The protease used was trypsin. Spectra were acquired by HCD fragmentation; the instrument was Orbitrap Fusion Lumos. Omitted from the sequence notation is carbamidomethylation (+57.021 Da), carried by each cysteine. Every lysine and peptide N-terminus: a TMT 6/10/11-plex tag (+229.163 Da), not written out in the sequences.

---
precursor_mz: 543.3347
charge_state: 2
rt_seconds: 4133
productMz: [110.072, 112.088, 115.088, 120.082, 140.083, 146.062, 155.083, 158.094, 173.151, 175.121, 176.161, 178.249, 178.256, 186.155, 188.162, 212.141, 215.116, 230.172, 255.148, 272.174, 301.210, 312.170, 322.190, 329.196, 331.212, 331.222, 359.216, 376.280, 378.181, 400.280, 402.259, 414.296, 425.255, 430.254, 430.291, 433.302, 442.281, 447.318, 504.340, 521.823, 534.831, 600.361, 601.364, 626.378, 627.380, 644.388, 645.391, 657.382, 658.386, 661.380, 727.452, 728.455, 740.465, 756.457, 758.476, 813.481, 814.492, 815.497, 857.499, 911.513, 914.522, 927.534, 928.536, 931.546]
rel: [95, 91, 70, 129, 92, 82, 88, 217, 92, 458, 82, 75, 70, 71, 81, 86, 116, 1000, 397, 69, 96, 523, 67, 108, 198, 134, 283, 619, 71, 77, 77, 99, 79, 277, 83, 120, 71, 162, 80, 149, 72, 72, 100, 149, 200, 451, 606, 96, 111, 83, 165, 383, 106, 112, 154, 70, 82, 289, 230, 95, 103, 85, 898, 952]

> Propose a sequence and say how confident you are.
* EALTIGPR (confident)

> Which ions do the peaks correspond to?
175.121 [y1], 272.174 [y2], 329.196 [y3], 442.281 [y4], 727.452 [y7], 359.216 [b1], 430.254 [b2], 644.388 [b4], 814.492 [b6], 158.094 [y1-NH3], 255.148 [y2-NH3], 312.170 [y3-NH3], 425.255 [y4-NH3], 626.378 [b4-H2O], 331.222 [a1], 402.259 [a2], 112.088 [imm R-NH3], 230.172 [whole tag]

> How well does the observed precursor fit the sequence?
The mass error is +9.7 ppm, as the calculated m/z is 543.3295.